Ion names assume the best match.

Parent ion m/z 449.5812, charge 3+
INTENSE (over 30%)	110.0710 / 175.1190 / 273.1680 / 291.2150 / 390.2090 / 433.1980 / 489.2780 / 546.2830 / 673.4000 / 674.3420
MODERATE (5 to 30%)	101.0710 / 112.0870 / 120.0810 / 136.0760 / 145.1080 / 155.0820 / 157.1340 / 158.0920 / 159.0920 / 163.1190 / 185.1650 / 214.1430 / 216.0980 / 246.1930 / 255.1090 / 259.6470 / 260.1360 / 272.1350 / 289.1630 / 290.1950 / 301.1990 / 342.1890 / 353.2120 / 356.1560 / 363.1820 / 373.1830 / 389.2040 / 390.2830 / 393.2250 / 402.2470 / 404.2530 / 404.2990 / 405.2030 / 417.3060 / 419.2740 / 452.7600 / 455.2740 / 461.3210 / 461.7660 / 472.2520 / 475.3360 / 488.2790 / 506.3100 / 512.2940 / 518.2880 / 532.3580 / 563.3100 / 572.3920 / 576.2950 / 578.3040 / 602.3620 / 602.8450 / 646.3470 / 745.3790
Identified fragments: y4 489.2780, b2 433.1980, b3 546.2830, y3 390.2090, y1 175.1190, b4 674.3420, b1 273.1680, y6 673.4000, y5 602.3620, whole tag 145.1080, y2-17 272.1350, b5 745.3790, a3 518.2880, Q immonium 101.0710, y1-17 158.0920, a2 405.2030, y3-17 373.1830, y2 289.1630, a4 646.3470, y4-17 472.2520, int(TN) 216.0980, R-17 immonium 112.0870
Match: (+144.10)-QC(+57.02)IQAIVTNR, firm, 99%
PTMs: an iTRAQ 4-plex tag on the N-terminus and carbamidomethylation on C2; Theoretical neutral mass: 1345.7258 Da; Precursor error: -3.0 ppm; Matched intensity: 49%; Source protein: Lactotransferrin (Ltf, P08071)

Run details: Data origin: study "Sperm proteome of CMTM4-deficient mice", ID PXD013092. Taxonomy: Mus musculus. Experimental condition: material: sperm; itraq mix: Cmtm4 knockout and wild type. The peptides come from proteins digested with trypsin. Data acquired on Q Exactive.